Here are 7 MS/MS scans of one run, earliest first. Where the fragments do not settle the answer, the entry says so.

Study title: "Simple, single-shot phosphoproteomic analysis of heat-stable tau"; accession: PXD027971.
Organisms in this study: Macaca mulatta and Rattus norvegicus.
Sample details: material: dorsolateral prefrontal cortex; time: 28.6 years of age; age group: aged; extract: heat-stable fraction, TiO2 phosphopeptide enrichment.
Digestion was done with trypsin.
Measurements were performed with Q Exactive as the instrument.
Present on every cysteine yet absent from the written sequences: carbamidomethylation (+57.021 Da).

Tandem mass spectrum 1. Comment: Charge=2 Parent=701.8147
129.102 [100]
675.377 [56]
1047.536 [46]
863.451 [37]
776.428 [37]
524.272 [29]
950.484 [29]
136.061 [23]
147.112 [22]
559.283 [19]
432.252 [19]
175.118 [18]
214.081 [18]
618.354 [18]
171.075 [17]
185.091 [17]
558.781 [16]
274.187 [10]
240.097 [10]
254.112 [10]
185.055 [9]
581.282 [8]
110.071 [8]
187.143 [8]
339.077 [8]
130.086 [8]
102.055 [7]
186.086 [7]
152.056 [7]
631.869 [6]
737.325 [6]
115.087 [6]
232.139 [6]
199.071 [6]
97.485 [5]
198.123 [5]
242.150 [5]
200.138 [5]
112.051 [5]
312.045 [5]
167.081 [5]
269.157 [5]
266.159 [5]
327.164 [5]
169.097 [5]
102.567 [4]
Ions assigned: 175.118 (y1 +R), 232.139 (y2 +G), 432.252 (y4 +SL), 618.354 (y6 +SV), 675.377 (y7 +G), 776.428 (y8 +T), 863.451 (y9 +S), 950.484 (y10 +S), 1047.536 (y11 +P), 524.272 (y11++), 558.781 (y12-H3PO4++), 171.075 (b2-H2O), 167.081 (int. PS-H2O), 185.091 (int. PS), 559.283 (y12-H3PO4++ iso1)
Best hit: TSS(ph)PSSTGSVSLGR
Confidence in the match: 0.85
Not ruled out: TS(ph)SPSSTGSVSLGR, probability 0.10

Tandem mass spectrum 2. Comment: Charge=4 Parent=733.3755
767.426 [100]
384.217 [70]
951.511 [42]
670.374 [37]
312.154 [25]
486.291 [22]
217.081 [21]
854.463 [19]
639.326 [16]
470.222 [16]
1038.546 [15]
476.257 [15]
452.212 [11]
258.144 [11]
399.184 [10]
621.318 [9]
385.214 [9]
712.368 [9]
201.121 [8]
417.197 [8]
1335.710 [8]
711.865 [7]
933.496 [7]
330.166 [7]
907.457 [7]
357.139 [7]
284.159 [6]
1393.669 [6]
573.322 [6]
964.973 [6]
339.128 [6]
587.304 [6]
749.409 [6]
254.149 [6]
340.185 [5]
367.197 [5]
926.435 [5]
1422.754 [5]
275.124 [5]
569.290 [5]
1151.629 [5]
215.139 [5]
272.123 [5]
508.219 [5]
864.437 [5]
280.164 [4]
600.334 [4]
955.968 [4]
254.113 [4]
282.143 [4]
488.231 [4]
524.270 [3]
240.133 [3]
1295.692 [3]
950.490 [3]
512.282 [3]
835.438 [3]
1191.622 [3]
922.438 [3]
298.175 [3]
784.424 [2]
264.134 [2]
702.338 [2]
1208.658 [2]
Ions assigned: 486.291 (y4), 573.322 (y5 +S), 670.374 (y6 +P), 767.426 (y7 +P), 384.217 (y7++), 854.463 (y8 +S), 951.511 (y9 +P), 476.257 (y9++), 1038.546 (y10 +S), 1151.629 (y11 +L), 1335.710 (y13 +PS), 1422.754 (y14 +S), 217.081 (b2 +DT), 330.166 (b3 +I), 417.197 (b4 +S), 488.231 (b5 +A), 587.304 (b6 +V), 258.144 (y2-H2O), 749.409 (y7-H2O), 933.496 (y9-H2O), 1208.658 (y25-H3PO4++), 312.154 (b3-H2O), 399.184 (b4-H2O), 470.222 (b5-H2O), 569.290 (b6-H2O), 201.121 (int. IS), 215.139 (int. TI), 254.113 (int. SPS-H2O), 264.134 (int. PSP-H2O), 272.123 (int. SPS), 280.164 (int. PSL-H2O), 282.143 (int. PSP), 298.175 (int. PSL), 340.185 (int. PLE), 524.270 (int. PSPLE), 621.318 (int. PPSPLE)
Best hit: DTISAVSGGKLS(ph)PSKSPSLSPSPPSPLEK
Confidence in the match: 0.80
Not ruled out: DTISAVSGGKLSPS(ph)KSPSLSPSPPSPLEK, probability 0.05; DTISAVS(ph)GGKLSPSKSPSLSPSPPSPLEK, probability 0.05; DTISAVSGGKLSPSKS(ph)PSLSPSPPSPLEK, probability 0.05

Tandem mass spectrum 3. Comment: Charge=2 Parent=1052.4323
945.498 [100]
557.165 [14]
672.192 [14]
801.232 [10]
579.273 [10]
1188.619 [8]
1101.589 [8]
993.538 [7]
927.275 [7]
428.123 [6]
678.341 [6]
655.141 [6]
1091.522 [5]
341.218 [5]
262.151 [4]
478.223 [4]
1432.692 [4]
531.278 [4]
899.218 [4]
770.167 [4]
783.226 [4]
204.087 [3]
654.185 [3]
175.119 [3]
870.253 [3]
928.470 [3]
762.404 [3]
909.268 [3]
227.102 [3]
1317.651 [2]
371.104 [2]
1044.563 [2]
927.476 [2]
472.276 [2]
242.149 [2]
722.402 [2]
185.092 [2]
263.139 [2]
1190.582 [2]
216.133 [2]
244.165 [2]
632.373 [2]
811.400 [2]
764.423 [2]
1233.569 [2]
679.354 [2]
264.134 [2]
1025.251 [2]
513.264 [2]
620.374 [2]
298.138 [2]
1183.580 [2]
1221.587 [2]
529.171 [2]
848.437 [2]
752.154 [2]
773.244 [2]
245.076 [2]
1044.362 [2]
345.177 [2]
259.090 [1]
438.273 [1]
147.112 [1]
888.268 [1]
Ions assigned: 175.119 (y1 +R), 262.151 (y2 +S), 478.223 (y4 +SE), 579.273 (y5 +T), 678.341 (y6 +V), 848.437 (y8 +GL), 945.498 (y9 +P), 1044.563 (y10 +V), 1101.589 (y11 +G), 1188.619 (y12 +S), 1317.651 (y13 +E), 1432.692 (y14 +D), 927.476 (y9-H2O), 928.470 (y9-NH3), 245.076 (int. ED)
Best hit: CTGS(ph)GEDESGVPGLVTSESR
Confidence in the match: 0.75
Not ruled out: CT(ph)GSGEDESGVPGLVTSESR, probability 0.20

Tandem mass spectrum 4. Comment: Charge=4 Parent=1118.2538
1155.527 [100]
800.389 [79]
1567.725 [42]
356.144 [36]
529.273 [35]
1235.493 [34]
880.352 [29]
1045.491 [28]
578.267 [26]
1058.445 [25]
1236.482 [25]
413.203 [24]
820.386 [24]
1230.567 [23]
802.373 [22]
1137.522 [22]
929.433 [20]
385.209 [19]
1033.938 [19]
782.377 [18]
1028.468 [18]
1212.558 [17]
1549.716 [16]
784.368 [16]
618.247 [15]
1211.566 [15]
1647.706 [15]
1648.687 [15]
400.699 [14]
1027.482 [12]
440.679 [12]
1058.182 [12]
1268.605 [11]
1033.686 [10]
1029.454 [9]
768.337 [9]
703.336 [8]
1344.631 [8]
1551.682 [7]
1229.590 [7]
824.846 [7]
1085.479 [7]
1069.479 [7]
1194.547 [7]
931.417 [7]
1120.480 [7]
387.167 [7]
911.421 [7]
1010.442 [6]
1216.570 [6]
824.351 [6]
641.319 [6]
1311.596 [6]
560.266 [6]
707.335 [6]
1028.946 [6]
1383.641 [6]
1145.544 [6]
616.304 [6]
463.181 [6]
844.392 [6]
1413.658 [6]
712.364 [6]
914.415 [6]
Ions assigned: 529.273 (y4), 616.304 (y5 +S), 703.336 (y6 +S), 800.389 (y7 +P), 400.699 (y7++), 929.433 (y8 +E), 1155.527 (y10 +PE), 578.267 (y10++), 1268.605 (y11 +L), 1383.641 (y12 +D), 1567.725 (y14 +PS), 784.368 (y14++), 820.386 (b7), 1045.491 (b9 +PQ), 1229.590 (b11 +PS), 1120.480 (b20++), 782.377 (y7-H2O), 911.421 (y8-H2O), 1137.522 (y10-H2O), 1549.716 (y14-H2O), 387.167 (b3-H2O), 802.373 (b7-H2O), 1027.482 (b9-H2O), 1028.468 (b9-NH3), 1211.566 (b11-H2O), 1212.558 (b11-NH3), 356.144 (int. PEE), 413.203 (int. PSDL), 463.181 (int. YPSD)
Best hit: EFQTGKEPQPSPPAQETGYS(ph)TLAQSYPSDLPEEPSSPQER
Confidence in the match: 0.25
Not ruled out: EFQTGKEPQPSPPAQET(ph)GYSTLAQSYPSDLPEEPSSPQER, probability 0.25; EFQTGKEPQPS(ph)PPAQETGYSTLAQSYPSDLPEEPSSPQER, probability 0.15; EFQTGKEPQPSPPAQETGY(ph)STLAQSYPSDLPEEPSSPQER, probability 0.10

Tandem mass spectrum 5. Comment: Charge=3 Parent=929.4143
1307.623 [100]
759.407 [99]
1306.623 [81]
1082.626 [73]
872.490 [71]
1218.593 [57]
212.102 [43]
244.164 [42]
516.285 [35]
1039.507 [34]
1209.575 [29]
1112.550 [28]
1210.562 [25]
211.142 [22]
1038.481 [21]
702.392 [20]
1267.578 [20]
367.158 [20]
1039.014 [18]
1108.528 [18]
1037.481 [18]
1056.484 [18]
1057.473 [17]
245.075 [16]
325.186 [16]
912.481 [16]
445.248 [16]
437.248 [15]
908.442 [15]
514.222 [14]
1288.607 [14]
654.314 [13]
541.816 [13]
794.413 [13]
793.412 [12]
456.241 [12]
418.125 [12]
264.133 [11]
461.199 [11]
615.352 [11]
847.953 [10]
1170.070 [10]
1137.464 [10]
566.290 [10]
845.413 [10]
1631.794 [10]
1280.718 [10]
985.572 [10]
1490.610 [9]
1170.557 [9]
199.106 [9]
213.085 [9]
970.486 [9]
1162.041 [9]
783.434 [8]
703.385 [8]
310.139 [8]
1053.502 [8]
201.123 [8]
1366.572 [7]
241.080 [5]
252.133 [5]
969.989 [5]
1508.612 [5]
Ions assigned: 445.248 (y5), 516.285 (y6 +A), 615.352 (y7 +V), 702.392 (y8 +S), 759.407 (y9 +G), 872.490 (y10 +L), 985.572 (y11 +I), 1082.626 (y12 +P), 541.816 (y12++), 1280.718 (y14 +PT), 783.434 (y16++ +RE), 847.953 (y17++ +E), 912.481 (y18++ +E), 969.989 (y19++ +D), 1053.502 (y20++ +S(ph)), 252.133 (b3 +GPP), 367.158 (b4 +D), 514.222 (b5 +F), 1267.578 (y24-H3PO4++), 310.139 (int. PPD), 970.486 (y19++ iso1)
Best hit: GPPDFS(ph)S(ph)DEEREPTPILGSVAAAAGR
Confidence in the match: 0.90
Not ruled out: n/a

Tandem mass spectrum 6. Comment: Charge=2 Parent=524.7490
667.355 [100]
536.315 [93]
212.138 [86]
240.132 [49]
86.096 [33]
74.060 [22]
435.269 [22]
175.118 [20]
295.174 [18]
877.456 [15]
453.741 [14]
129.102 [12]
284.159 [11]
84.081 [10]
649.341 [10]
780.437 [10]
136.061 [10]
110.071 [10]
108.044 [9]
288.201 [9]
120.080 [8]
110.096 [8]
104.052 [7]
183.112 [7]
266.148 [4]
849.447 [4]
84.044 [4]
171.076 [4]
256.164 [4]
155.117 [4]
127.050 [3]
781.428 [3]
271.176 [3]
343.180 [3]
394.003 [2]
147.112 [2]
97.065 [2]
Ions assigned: 175.118 (y1 +R), 288.201 (y2 +L), 435.269 (y3 +F), 536.315 (y4 +T), 667.355 (y5 +M), 780.437 (y6 +L), 271.176 (y2-NH3), 649.341 (y5-H2O), 171.076 (b2-H3PO4), 284.159 (b3-H3PO4), 74.060 (a1), 86.096 (imm(L/I)), 104.052 (imm(M)), 120.080 (imm(F))
Best hit: TS(ph)LMTFLR
Confidence in the match: 0.75
Not ruled out: T(ph)SLMTFLR, probability 0.25

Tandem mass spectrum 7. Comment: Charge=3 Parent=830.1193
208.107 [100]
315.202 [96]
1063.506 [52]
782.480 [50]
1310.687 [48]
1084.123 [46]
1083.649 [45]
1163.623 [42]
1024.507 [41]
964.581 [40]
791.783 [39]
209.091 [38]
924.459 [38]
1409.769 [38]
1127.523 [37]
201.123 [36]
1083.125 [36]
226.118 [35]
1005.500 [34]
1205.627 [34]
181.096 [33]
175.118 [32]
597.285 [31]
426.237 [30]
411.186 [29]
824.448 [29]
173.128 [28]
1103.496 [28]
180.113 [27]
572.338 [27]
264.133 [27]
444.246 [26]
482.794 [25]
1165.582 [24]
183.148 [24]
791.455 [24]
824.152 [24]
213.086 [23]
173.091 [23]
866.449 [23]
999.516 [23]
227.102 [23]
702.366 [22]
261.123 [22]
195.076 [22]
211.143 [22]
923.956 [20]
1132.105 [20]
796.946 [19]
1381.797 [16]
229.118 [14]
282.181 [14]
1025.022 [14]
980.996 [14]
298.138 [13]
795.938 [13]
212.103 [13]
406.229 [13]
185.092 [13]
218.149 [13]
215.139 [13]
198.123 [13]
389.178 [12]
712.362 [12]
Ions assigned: 218.149 (y2 +AK), 315.202 (y3 +P), 444.246 (y4 +E), 572.338 (y5 +K), 782.480 (y7 +PI), 1132.105 (y19++), 226.118 (b2 +QP), 201.123 (y2-NH3), 426.237 (y4-H2O), 964.581 (y9-H3PO4), 482.794 (y9-H3PO4++), 1083.125 (y19-H3PO4++), 208.107 (b2-H2O), 209.091 (b2-NH3), 866.449 (b7-NH3), 1163.623 (b10-NH3), 1310.687 (b11-NH3), 1409.769 (b12-NH3), 198.123 (a2), 824.448 (parent-NH3+++), 183.148 (int. PI-CO), 185.092 (int. PS), 211.143 (int. PI), 227.102 (int. EP), 261.123 (int. PY), 298.138 (int. EPA), 389.178 (int. PYQ)
Best hit: QPPYQLRPSLFVLS(ph)PIKEPAK
Confidence in the match: 0.90
Not ruled out: n/a